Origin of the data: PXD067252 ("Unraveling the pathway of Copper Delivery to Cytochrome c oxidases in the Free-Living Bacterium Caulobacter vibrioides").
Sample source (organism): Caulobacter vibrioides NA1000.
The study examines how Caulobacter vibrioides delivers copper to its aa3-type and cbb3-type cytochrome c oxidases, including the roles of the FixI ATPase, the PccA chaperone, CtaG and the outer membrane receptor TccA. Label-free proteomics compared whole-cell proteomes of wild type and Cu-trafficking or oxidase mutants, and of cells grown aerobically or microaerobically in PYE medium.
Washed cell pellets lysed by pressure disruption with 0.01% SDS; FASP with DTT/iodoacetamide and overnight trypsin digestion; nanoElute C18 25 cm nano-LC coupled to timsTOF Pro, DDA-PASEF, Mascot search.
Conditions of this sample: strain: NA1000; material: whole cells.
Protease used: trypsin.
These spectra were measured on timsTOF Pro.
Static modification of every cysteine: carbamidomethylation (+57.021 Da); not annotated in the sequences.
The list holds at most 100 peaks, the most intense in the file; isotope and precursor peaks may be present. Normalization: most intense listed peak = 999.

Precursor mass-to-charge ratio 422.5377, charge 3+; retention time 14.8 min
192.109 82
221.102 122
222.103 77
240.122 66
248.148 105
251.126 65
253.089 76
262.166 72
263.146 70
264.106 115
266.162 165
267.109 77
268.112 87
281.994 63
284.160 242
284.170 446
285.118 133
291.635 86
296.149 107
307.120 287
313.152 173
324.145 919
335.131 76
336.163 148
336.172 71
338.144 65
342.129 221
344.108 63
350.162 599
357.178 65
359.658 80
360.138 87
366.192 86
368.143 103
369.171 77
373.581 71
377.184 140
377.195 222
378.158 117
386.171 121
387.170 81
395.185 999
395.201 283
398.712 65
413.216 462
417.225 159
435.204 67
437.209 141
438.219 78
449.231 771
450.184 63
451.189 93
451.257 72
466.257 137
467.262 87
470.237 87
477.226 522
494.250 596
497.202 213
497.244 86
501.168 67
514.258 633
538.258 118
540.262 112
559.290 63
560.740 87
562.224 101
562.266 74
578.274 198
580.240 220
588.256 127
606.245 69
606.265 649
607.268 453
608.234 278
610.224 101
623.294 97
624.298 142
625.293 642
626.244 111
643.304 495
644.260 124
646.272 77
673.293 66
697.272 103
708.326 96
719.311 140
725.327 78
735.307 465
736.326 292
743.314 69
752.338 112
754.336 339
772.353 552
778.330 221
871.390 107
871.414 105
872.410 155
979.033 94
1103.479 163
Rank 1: WHAVEETEHK (prob. 99%)
Modified residues: none; Elemental formula: C56H80N16O18; Monoisotopic mass: 1264.5836 Da; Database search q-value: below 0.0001; Species: Caulobacter vibrioides; Neutral mass: 1264.591 Da
Marked peaks: 266.162: y2-H2O | 284.170: y2 | 296.149: a2 | 313.152: y5-H2O^2+ | 324.145: b2 | 342.129: int EET-H2O | 360.138: int EET | 378.158: y6-NH3^2+ | 395.185: b3 | 395.201: y3-H2O | 413.216: y3 | 466.257: a4 | 467.262: a4 isotope | 494.250: b4 | 497.202: int ETEH | 497.244: y4-NH3 | 514.258: y4 | 540.262: y9^2+ | 623.294: b5 | 625.293: y5-H2O | 643.304: y5 | 752.338: b6 | 754.336: y6-H2O | 772.353: y6 | 871.414: y7